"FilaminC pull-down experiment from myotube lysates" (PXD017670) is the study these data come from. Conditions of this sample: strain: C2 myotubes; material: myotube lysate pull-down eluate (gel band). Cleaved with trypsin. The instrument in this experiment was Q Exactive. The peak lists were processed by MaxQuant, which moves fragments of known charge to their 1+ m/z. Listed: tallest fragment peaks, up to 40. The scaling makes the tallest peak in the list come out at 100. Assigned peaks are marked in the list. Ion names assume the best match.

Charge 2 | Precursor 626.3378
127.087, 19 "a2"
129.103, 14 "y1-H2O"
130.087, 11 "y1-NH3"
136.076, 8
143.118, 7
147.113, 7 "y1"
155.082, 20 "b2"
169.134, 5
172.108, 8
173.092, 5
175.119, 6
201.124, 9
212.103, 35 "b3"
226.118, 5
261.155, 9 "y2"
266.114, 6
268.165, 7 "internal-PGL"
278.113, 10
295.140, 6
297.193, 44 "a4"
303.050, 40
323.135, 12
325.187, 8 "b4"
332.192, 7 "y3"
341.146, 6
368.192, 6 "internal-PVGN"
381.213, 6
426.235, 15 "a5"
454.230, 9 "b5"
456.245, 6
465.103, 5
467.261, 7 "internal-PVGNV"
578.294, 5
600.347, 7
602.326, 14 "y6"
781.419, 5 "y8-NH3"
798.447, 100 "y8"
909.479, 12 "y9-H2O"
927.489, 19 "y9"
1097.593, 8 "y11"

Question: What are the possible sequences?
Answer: GPGLEPVGNVANK
Match probability: 0.99
Not ruled out: -

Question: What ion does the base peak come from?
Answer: You are looking at y8 at m/z 798.447, which corresponds to the last 8 residues (PVGNVANK), charge 1+.

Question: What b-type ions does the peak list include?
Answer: b2, b3, b4 and b5.

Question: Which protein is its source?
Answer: Filamin-C (FLNC, Q14315, Homo sapiens), residues 382 to 394 (other genes whose proteins hold it: 1).